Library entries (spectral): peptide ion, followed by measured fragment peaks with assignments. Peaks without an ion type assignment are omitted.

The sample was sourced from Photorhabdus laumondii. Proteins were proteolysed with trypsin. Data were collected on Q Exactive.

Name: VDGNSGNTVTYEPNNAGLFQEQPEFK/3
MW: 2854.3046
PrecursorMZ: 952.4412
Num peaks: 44
212.103 16 internal-PN
215.103 5 b2
227.103 9 internal-EP
237.123 7 internal-TY-CO
265.119 8 internal-TY
276.134 8 internal-FQ
294.181 27 y2
326.146 21 internal-PNN
374.171 8 internal-PEF
386.166 8 b4
397.183 16 internal-PNNA
454.205 6 internal-PNNAG
520.277 100 y4
533.235 6 internal-FQEQ
630.328 8 y5-H2O
631.311 15 y5-NH3
644.263 6 b7
648.337 13 y5
727.298 9 b8-H2O
728.288 13 b8-NH3
745.308 9 b8
759.360 5 y6-H2O
777.379 29 y6
801.383 10 y14-NH3^2+
809.897 33 y14^2+
826.374 12 b9-H2O
827.355 17 b9-NH3
844.382 13 b9
888.411 14 y7-NH3
905.437 27 y7
927.414 10 b10-H2O
945.425 8 b10
1052.505 69 y8
1090.484 9 b11-H2O
1108.501 8 b11
1165.593 14 y9
1219.524 9 b12-H2O
1220.511 11 b12-NH3
1222.613 64 y10
1237.538 15 b12
1293.648 18 y11
1407.699 9 y12
1601.768 5 y14-NH3
1618.786 19 y14
Confidence in the match: 0.99

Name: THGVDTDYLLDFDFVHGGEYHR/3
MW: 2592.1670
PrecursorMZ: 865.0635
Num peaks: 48
195.088 34 internal-HG
211.119 11 a2
221.104 8 b2-H2O
239.114 100 b2
263.103 5 internal-DF
296.135 28 b3
312.178 6 y2
367.208 8 a4
378.129 6 internal-DFD
395.204 13 b4
428.197 40 y7^2+
475.242 10 y3
491.212 5 internal-LDFD
510.230 9 b5
551.265 11 y9^2+
661.305 14 y5
682.312 15 y11^2+
718.327 72 y6
726.304 14 b7
739.827 6 y12^2+
796.368 8 y13^2+
831.382 14 y21^3+
831.715 26 y21^3+ 13C
852.913 6 y14^2+
853.408 7 y14^2+ 13C
855.386 73 y7
859.392 9 p-NH3^3+
889.369 20 b8
934.441 13 y15^2+
954.454 20 y8
1002.453 21 b9
1042.479 9 y17^2+
1099.995 11 y18^2+
1100.495 17 y18^2+ 13C
1101.518 22 y9
1115.537 10 b10
1149.528 5 y19^2+
1169.533 10 y20-NH3^2+
1178.041 39 y20^2+
1178.540 63 y20^2+ 13C
1216.550 15 y10
1230.567 12 b11
1363.619 15 y11
1478.646 22 y12
1492.666 10 b13
1591.734 16 y13
1639.741 7 b14
1738.799 6 b15
Confidence in the match: 0.99

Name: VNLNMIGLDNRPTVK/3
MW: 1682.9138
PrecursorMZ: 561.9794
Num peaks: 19
129.103 16 y1-H2O
130.087 14 y1-NH3
147.113 25 y1
186.123 25 a2
197.092 23 b2-NH3
214.119 82 b2
357.717 16 y6^2+
359.175 24 internal-LNM
444.282 13 y4
500.285 39 y9^2+
556.826 41 y10^2+
622.346 36 y11^2+
714.427 28 y6
735.908 36 y13^2+
792.926 16 y14^2+
793.435 19 y14^2+ 13C
829.454 26 y7
999.559 100 y9
1112.649 32 y10
Confidence in the match: 0.99

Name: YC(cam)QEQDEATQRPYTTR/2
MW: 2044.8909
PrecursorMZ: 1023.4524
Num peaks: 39
175.119 27 y1
276.166 6 y2
324.101 14 b2
377.213 5 y3
452.159 8 b3
501.194 3 internal-QEQD
547.291 14 y9^2+
581.202 9 b4
602.803 3 y10-H2O^2+
603.302 3 y10-NH3^2+
611.813 100 y10^2+
620.299 5 y5-NH3
637.331 41 y5
669.328 4 y11^2+
669.828 5 y11^2+ 13C
724.349 3 y12-H2O^2+
733.355 28 y12^2+
776.411 9 y6-NH3
793.437 3 y6
797.875 4 y13^2+
824.282 14 b6
853.392 4 y14-NH3^2+
861.903 7 y14^2+
941.927 5 y15^2+
953.335 5 b7
1005.520 11 y8-NH3
1014.451 28 p-H2O^2+
1014.945 55 p-NH3^2+
1076.536 9 y9-NH3
1093.583 9 y9
1205.579 6 y10-NH3
1206.602 4 y10-NH3 13C
1222.604 15 y10
1409.570 17 b11
1448.666 5 y12-NH3
1449.688 5 y12-NH3 13C
1705.781 3 y14-NH3
1871.765 8 b15
1872.795 7 b15 13C
Confidence in the match: 0.99

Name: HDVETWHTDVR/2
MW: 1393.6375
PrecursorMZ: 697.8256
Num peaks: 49
110.072 79 imm H
175.119 14 y1
187.108 2 internal-DV-CO
215.103 2 internal-DV
225.099 2 a2
235.083 4 b2-H2O
253.093 72 b2
257.162 2 y2-NH3
274.187 100 y2
324.167 2 a3
334.151 14 b3-H2O
352.162 18 b3
389.214 3 y3
453.211 2 a4
457.727 1 y7^2+
463.192 1 b4-H2O
481.205 13 b4
490.263 8 y4
522.250 1 y8^2+
561.235 2 b9^2+
564.242 6 b5-H2O
571.782 4 y9^2+
582.252 6 b5
610.294 2 y5-NH3
620.290 1 y10-H2O^2+
627.321 17 y5
629.297 7 y10^2+
688.821 17 p-H2O^2+
740.337 4 a6
741.330 1 a6 13C
750.319 4 b6-H2O
768.331 6 b6
813.401 14 y6
877.394 2 a7
896.432 1 y7-H2O
905.387 4 b7
914.447 22 y7
1006.437 2 b8
1025.482 3 y8-H2O
1026.470 2 y8-NH3
1043.491 25 y8
1103.462 5 b9-H2O
1121.466 28 b9
1124.545 1 y9-H2O
1125.542 2 y9-NH3
1142.559 39 y9
1239.565 2 y10-H2O
1240.561 2 y10-NH3
1257.587 30 y10
Confidence in the match: 0.99

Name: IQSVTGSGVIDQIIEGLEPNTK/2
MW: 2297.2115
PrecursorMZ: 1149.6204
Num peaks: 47
202.082 5 internal-GSG
216.098 5 internal-QS
225.124 9 b2-NH3
242.150 40 b2
248.161 7 y2
288.156 6 internal-SVT
297.156 5 internal-QSV-H2O
311.172 30 b3-H2O
313.151 5 internal-PNT
315.167 9 internal-QSV
329.182 25 b3
357.177 6 internal-IDQ
362.204 4 y3
410.241 20 b4-H2O
441.248 5 y4-H2O
442.229 5 y4-NH3
459.257 100 y4
511.291 5 b5-H2O
529.303 5 b5
570.289 19 y5-H2O
588.300 28 y5
655.346 4 b7-H2O
683.373 5 y6-H2O
701.386 8 y6
712.365 5 b8-H2O
730.377 5 b8
758.405 41 y7
801.449 4 a9
811.434 8 b9-H2O
829.444 9 b9
869.437 5 y8-H2O
887.448 31 y8
1000.532 32 y9
1057.553 4 b11
1113.615 13 y10
1224.647 5 y11-NH3
1241.677 14 y11
1298.701 4 b13
1356.703 31 y12
1469.788 38 y13
1568.854 8 y14
1625.879 20 y15
1712.913 12 y16
1769.933 24 y17
1853.963 4 y18-NH3
1870.983 29 y18
2057.097 10 y20
Confidence in the match: 0.90